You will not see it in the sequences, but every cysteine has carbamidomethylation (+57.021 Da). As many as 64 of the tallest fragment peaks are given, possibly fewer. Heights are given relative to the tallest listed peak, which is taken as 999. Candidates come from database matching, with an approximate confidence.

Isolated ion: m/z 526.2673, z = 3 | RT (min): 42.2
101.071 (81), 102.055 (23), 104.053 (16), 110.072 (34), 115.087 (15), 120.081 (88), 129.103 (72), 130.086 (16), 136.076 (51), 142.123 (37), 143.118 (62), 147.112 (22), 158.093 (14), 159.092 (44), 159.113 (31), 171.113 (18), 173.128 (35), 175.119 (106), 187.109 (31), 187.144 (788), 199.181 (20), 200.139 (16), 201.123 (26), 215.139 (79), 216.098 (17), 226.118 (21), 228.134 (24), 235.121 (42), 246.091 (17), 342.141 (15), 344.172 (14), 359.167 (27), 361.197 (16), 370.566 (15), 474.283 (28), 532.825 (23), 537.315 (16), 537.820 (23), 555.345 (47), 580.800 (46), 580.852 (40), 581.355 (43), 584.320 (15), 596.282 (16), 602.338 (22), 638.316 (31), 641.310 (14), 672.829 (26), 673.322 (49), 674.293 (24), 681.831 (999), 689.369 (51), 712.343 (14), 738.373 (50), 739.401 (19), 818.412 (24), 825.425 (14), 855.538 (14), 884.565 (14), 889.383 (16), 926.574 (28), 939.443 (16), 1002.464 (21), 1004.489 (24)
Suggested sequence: TISDRWESQLWR [0.99]
Modified residues: none; Explained intensity: 71%; Backbone bonds with an ion: 11 of 11; Organism: Homo sapiens
Explained peaks:
681.831,y10 2+
187.144,a2
175.119,y1
101.071,imm Q
215.139,b2
689.369,y5
738.373,y11 2+
673.322,y10-NH3 2+
580.800,y8 2+
159.092,imm W
173.128,int. IS-CO
638.316,y9 2+
474.283,y3
359.167,int. SDR
672.829,y10-H2O 2+
201.123,int. IS
1004.489,y7
818.412,y6
102.055,imm E
602.338,y4
216.098,int. SQ
361.197,y2
158.093,y1-NH3
344.172,y2-NH3

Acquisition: The sample comes from Homo sapiens. Sample details: strain: HEK293T; medium: DMEM with 10% fetal calf serum and 2 mM glutamine; method: Q Exactive, HCD, label-free. Protease: trypsin. Fragmented using HCD.